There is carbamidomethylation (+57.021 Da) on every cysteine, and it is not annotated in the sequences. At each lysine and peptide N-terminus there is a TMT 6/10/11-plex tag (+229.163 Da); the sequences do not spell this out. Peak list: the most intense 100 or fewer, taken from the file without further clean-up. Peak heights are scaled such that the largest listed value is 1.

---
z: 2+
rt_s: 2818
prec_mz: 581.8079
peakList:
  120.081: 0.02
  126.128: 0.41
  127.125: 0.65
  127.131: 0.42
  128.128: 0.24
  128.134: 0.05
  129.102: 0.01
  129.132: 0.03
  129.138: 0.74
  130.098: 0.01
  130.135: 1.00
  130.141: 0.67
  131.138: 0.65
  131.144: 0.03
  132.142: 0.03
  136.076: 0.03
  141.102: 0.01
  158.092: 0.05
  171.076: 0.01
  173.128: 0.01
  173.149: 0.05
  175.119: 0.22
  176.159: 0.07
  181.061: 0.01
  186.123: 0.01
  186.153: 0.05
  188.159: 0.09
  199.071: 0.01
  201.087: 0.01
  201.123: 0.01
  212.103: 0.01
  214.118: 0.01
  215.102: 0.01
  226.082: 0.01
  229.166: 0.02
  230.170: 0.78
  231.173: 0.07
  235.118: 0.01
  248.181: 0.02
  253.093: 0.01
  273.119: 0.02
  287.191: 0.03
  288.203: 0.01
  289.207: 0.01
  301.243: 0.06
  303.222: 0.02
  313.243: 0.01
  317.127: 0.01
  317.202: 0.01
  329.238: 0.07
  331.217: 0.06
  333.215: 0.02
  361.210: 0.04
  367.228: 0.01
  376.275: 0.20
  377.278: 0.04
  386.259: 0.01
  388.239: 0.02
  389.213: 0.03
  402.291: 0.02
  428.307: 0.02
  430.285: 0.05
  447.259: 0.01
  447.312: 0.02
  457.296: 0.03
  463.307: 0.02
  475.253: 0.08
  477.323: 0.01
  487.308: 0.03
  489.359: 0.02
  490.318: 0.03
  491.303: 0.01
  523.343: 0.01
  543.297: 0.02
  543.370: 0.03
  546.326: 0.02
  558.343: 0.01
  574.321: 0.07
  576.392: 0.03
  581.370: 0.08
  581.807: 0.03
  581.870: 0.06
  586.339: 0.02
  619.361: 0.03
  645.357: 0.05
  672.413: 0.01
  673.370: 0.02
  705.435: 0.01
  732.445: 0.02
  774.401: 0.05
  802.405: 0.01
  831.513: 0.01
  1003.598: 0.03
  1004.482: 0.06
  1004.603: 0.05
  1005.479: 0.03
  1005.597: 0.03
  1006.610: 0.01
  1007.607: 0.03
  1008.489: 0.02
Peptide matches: {"MNVAEVDR": "confident"}
Molecular formula: C45[13C]4H84N13[15N]O16S
Calculated monoisotopic mass: 1161.6015 Da
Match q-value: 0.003
Measured neutral mass: 1161.601 Da
Specificity: one end was not made by the enzyme
Residues the ladder does not order: V6-D7
Fragment annotation:
- 130.14: reporter
- 230.17: tag ion
- 129.14: reporter
- 130.14: reporter
- 127.13: reporter
- 131.14: reporter
- 127.13: reporter
- 126.13: reporter
- 128.13: reporter
- 175.12: y1
- 475.25: b2
- 231.17: tag ion iso1
- 574.32: b3
- 158.09: y1-17
- 774.40: b5
- 645.36: b4
- 128.13: reporter
- 361.21: b1
- 131.14: reporter
- 129.13: reporter
- 581.81: precursor(2+)
- 389.21: y3
- 132.14: reporter iso1
- 273.12: y2-17
- 546.33: a3
- 333.22: a1
- 802.41: y7
- 447.26: a2

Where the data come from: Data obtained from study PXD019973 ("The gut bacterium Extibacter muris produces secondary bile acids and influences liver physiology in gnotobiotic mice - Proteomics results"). Species sampled: Mus musculus. Sample conditions: material: liver. Peptides were produced with trypsin as the protease. Acquired on Q Exactive HF.